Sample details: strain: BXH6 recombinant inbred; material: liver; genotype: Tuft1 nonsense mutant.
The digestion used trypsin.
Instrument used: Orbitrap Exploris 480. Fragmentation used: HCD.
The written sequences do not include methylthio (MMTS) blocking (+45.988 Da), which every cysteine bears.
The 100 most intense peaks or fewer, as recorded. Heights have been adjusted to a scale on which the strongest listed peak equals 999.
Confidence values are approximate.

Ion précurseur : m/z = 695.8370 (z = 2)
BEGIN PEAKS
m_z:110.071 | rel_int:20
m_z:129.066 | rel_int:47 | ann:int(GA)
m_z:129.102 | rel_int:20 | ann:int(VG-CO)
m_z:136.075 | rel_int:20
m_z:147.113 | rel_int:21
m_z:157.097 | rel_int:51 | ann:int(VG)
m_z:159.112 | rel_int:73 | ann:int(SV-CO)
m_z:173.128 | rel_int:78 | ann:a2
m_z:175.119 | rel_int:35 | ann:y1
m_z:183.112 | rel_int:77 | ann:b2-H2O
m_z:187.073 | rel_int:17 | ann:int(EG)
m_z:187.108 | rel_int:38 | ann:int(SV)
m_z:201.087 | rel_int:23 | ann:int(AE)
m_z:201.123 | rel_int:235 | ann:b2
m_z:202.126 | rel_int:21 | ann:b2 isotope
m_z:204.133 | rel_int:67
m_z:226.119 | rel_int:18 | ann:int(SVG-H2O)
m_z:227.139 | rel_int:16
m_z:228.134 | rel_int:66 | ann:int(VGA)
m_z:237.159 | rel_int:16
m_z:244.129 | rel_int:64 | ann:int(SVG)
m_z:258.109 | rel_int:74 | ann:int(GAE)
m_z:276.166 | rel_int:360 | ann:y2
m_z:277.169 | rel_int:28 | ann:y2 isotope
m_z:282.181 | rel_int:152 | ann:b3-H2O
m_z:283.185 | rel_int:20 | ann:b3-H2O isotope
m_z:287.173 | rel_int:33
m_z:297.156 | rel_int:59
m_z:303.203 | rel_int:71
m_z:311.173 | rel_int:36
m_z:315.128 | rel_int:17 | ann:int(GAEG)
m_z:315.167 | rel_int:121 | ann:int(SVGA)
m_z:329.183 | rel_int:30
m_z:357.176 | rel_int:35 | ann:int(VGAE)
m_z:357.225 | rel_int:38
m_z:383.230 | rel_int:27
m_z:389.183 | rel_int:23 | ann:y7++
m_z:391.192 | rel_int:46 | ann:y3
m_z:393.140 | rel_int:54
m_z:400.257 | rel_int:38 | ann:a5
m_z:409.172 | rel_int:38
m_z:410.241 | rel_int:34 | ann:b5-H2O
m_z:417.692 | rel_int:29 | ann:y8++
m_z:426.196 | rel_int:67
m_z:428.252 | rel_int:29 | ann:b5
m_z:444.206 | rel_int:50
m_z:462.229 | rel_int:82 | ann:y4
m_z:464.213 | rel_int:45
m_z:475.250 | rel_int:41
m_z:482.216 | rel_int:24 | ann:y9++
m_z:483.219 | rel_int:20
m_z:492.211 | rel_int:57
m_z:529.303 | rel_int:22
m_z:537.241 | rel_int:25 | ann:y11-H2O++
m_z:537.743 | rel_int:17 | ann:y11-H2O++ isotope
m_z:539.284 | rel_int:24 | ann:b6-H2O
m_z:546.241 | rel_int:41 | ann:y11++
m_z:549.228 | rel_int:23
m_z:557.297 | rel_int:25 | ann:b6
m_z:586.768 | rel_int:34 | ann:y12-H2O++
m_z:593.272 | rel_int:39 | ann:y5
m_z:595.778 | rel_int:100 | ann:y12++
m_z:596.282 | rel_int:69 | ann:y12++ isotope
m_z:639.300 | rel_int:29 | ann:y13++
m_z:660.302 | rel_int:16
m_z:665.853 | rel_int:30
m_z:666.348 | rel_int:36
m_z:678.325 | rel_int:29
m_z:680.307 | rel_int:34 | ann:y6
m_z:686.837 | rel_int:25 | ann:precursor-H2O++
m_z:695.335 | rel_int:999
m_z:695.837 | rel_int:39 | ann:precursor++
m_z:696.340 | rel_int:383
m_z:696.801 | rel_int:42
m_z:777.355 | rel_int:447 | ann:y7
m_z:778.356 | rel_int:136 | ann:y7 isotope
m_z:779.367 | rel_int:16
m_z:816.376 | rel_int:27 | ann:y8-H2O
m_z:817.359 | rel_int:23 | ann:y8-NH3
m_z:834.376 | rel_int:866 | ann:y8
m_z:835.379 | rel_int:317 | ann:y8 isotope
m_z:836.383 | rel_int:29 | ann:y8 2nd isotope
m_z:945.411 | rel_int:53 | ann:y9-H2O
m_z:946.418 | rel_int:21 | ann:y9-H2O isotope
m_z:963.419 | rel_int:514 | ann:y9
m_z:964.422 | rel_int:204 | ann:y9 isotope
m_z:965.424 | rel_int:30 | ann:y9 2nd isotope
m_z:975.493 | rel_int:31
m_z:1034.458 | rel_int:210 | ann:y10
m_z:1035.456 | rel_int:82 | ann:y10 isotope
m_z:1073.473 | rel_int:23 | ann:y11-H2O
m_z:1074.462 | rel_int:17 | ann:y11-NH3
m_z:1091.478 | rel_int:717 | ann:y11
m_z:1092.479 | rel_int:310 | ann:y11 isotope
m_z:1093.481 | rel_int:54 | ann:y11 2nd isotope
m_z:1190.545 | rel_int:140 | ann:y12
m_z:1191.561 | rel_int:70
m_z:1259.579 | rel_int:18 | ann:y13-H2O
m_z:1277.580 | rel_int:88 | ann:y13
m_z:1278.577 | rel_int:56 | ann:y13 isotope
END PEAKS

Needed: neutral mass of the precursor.
A neutral mass of 1389.659 Da follows from (m/z − 1.00728) × 2.

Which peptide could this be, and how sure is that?
ISVGAEGPSMADTR
ID confidence: confident
Runners-up: none found

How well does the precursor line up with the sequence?
Theory gives m/z 695.8352; the error is then +2.6 ppm.